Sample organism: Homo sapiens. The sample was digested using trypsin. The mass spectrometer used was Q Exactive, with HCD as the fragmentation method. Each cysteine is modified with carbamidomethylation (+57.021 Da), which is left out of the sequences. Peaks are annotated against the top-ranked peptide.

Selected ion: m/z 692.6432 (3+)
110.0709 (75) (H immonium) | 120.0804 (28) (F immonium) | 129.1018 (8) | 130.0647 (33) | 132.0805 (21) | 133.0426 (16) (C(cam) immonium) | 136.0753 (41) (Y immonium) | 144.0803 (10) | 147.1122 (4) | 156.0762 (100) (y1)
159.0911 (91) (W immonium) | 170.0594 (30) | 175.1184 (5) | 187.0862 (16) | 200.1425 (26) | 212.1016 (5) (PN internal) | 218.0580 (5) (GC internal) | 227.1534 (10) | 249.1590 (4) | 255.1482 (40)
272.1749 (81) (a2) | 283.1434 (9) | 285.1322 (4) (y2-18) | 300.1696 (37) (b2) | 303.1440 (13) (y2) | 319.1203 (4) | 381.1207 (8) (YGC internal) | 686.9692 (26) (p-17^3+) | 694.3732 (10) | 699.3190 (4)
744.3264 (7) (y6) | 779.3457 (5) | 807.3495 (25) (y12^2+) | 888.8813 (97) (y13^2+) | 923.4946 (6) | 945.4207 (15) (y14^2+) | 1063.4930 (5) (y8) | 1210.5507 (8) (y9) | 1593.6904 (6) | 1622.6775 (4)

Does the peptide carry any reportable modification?
Negative.

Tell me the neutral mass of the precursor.
2074.908 Da; that is (m/z − 1.00728) times 3.

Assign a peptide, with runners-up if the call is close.
WLYGCWFYRPNETFH
Probability correct: 0.99

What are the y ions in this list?
y1, y2, y6, y8, y9, y12, y13 and y14.